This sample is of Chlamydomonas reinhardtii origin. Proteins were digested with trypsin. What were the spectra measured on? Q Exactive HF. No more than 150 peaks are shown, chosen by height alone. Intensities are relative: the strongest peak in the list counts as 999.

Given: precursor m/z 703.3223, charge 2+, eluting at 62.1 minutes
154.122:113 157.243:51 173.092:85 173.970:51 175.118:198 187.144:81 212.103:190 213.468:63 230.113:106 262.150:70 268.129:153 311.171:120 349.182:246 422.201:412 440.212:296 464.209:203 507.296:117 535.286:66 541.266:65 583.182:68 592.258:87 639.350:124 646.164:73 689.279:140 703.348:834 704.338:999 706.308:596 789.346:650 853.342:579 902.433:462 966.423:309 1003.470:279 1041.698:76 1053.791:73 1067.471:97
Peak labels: int(AT) (173.092), y1 (175.118), int(GAT-H2O) (212.103), int(GAT) (230.113), y2 (262.150), b3 (268.129), y3 (349.182), b5-H2O (422.201), b5 (440.212), y4 (464.209), b6-H2O (535.286), y6-NH3 (689.279), y6 (706.308), y7-CH4SO (789.346), y7 (853.342), y8-CH4SO (902.433), y8 (966.423), y9-CH4SO (1003.470), y9 (1067.471)
Rank 1: (-17.03)-QVGATLM(+15.99)NQDSSR
Probability correct: 99%
Modified residues: cyclisation to pyroglutamate on the N-terminus and oxidation on M7; Calculated monoisotopic mass: 1404.6303 Da; Mass error: -0.2 ppm; Matched intensity: 63%; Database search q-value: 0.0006; Protein match: Kinesin-like protein FLA10 (FLA10, P46869); Location: 204-216; Species: Chlamydomonas reinhardtii; Measured neutral mass: 1404.630 Da